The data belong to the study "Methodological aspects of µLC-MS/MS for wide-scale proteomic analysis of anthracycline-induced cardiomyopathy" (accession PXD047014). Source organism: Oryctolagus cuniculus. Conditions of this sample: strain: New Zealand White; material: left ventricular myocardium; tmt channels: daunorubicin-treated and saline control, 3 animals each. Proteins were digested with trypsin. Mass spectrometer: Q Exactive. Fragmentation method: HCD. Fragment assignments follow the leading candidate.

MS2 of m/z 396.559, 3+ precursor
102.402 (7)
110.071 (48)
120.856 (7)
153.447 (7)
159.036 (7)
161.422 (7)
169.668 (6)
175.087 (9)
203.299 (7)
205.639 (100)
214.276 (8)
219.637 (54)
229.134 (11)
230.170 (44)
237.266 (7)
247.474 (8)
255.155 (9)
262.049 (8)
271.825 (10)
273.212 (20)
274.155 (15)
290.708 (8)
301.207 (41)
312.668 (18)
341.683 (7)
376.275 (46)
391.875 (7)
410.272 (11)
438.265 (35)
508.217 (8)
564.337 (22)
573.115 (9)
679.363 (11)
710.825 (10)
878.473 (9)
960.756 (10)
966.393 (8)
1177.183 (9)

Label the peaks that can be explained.
376.275: y(1) +K(+229.16) | 564.337: y(3) +GM | 679.363: y(4) +D | 301.207: b(1) +(+229.16)-A | 438.265: b(2) +H | 219.637: b(2)(2+) | 255.155: b(3)(2+) +A | 312.668: b(4)(2+) +D | 273.212: a(1) | 410.272: a(2) | 110.071: imm(H) | 230.170: whole tag

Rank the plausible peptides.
{"(+229.16)-AHADGMK(+229.16)": "confident"}

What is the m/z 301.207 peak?
Peak at m/z 301.207, assigned b(1): the first residue (A), charge 1+.

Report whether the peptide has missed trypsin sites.
The peptide contains none.

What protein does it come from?
Golgin A4 (GOLGA4, U3KPD0), residues 717 to 723.

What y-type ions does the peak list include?
y1, y3 and y4.